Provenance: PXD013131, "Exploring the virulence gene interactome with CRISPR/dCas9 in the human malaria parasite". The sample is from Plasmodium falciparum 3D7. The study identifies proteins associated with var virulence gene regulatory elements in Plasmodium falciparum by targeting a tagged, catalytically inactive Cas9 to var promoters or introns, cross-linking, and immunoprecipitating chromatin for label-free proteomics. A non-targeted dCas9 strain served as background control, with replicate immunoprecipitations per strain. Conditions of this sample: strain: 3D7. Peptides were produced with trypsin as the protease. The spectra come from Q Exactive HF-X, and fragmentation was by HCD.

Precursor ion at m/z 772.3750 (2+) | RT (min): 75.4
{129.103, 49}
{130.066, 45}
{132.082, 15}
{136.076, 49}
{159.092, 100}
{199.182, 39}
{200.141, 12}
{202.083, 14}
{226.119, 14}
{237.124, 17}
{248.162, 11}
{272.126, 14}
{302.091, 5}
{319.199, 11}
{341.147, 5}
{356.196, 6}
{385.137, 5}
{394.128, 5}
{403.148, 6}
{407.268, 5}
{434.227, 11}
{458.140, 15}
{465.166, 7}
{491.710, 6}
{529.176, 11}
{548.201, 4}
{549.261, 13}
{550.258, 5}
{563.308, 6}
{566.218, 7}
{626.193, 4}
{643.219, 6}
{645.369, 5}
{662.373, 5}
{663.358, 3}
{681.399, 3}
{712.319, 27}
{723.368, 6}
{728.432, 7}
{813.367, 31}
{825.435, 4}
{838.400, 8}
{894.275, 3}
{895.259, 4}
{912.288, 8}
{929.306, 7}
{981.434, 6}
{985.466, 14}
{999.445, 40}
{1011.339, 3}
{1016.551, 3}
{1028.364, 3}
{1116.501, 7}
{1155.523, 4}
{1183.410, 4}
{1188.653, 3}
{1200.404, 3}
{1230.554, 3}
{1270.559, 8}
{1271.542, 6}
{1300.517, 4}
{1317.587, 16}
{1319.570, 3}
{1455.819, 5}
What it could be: {"LISNMFDNSDFIK": "fairly confident"}
Modified residues: none
Error: -2.2 ppm
Explained intensity: 19%
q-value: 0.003
Source protein: Ubiquitin-like protein, putative (PF3D7_1132000, Q8II45)
Location: 292-304
Protein's organism: Plasmodium falciparum
Explained peaks: y3 407.268; y6 723.368; y7 838.400; y8 985.466; y9 1116.501; y10 1230.554; y11 1317.587; y1-H2O 129.103; a2 199.182